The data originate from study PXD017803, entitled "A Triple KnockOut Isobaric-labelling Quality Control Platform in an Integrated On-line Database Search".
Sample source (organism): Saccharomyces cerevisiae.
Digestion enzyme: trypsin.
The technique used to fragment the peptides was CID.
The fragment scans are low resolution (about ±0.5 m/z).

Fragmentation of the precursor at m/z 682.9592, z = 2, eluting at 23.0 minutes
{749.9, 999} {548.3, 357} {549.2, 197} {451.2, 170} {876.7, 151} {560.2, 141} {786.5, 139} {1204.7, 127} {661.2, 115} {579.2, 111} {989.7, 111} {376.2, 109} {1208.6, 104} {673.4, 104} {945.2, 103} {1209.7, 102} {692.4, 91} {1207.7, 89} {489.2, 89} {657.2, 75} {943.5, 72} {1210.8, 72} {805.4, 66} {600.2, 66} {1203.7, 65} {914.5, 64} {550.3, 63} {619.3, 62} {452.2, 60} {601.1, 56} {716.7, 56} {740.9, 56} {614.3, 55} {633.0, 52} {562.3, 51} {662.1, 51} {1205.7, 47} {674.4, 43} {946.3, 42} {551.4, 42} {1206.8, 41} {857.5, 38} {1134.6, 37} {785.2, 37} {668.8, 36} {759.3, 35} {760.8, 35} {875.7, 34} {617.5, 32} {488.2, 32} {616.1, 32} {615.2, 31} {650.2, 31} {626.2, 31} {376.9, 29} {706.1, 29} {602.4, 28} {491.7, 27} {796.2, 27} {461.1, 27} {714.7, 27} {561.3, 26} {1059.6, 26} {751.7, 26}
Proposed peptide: [iTRAQ8plex]-AIALIQK[iTRAQ8plex] (prob. 99%)
Modified residues: an iTRAQ 8-plex tag on the N-terminus and an iTRAQ 8-plex tag on K7
Formula: C49[13C]14H113N15[15N]2O15
Calculated monoisotopic mass: 1363.9012 Da
Precursor mass error: +1.9 ppm
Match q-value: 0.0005
Residues whose order the peaks leave open: none
Matched peaks: 376.2 -> b1 | 451.2 -> y1 | 452.2 -> y1 iso1 | 461.1 -> a2 | 489.2 -> b2 | 560.2 -> b3 | 562.3 -> y2-NH3 | 579.2 -> y2 | 673.4 -> b4 | 692.4 -> y3 | 786.5 -> b5 | 805.4 -> y4 | 876.7 -> y5 | 914.5 -> b6 | 989.7 -> y6